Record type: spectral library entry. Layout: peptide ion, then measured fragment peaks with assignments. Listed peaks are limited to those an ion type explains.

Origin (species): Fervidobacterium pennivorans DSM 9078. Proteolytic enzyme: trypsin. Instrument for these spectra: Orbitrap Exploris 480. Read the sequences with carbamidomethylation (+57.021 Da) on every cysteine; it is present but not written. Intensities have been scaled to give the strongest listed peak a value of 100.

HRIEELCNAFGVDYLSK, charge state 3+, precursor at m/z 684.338
(120.081 : 78) F immonium
(129.102 : 100) y1-H2O
(133.043 : 83) C(cam) immonium
(136.075 : 49) Y immonium
(147.112 : 65) y1
(234.146 : 44) y2
(389.711 : 45) b6(2+)
(455.733 : 43) y8-H2O(2+)
(469.724 : 43) b7(2+)
(526.754 : 61) b8(2+)
(562.265 : 54) b9(2+)
(665.334 : 76) b5
(778.420 : 76) b6
(781.410 : 98) y7
(928.474 : 92) y8
Chance of being right: 99%

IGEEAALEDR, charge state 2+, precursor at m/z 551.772
(143.118 : 9) a2
(157.133 : 2) int AL-CO
(159.076 : 6) int GE-CO
(171.113 : 33) b2
(175.119 : 27) y1
(185.129 : 4) int AL
(187.071 : 19) int GE
(201.087 : 3) int EA
(231.097 : 3) int EE-CO
(241.083 : 4) int EE-H2O
(259.092 : 6) int EE
(272.161 : 3) a3
(290.146 : 16) y2
(300.155 : 11) b3
(312.118 : 5) int EEA-H2O
(316.114 : 10) int GEE
(330.128 : 2) int EEA
(387.152 : 5) int GEEA
(419.188 : 15) y3
(429.196 : 3) b4
(532.272 : 22) y4
(571.270 : 2) b6
(603.309 : 37) y5
(674.346 : 49) y6
(785.375 : 5) y7-H2O
(803.389 : 36) y7
(914.420 : 2) y8-H2O
(932.432 : 20) y8
(971.442 : 6) y9-H2O
(989.452 : 100) y9
Chance of being right: 99%

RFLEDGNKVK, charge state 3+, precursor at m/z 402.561
(129.103 : 96) y1-H2O
(130.087 : 37) y1-NH3
(147.113 : 40) y1
(246.183 : 15) y2
(264.663 : 8) y5-NH3(2+)
(273.174 : 19) y5(2+)
(276.183 : 15) a2
(304.178 : 75) b2
(330.688 : 8) y6(2+)
(374.280 : 9) y3
(389.268 : 37) a3
(399.239 : 11) int GNKV
(417.262 : 100) b3
(518.313 : 11) a4
(545.345 : 20) y5
(546.305 : 37) b4
(660.366 : 27) y6
(661.332 : 30) b5
(718.354 : 11) b6
(832.394 : 9) b7
Chance of being right: 99%

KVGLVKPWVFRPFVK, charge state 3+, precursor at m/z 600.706
(120.081 : 11) F immonium
(129.102 : 100) y1-H2O
(130.086 : 9) y1-NH3
(147.113 : 12) y1
(228.171 : 11) b2
(270.181 : 12) int VGL
(341.255 : 4) int LVK
(588.339 : 8) y9(2+)
(652.388 : 6) y10(2+)
(777.968 : 3) b13(2+)
(786.974 : 11) y13(2+)
(787.477 : 12) y13(2+)+i
(793.471 : 8) y6
(836.509 : 6) y14(2+)
(837.010 : 8) y14(2+)+i
(892.540 : 8) y7
(1078.616 : 6) y8
(1158.653 : 3) y9-NH3
(1175.672 : 45) y9
(1303.768 : 4) y10
Chance of being right: 99%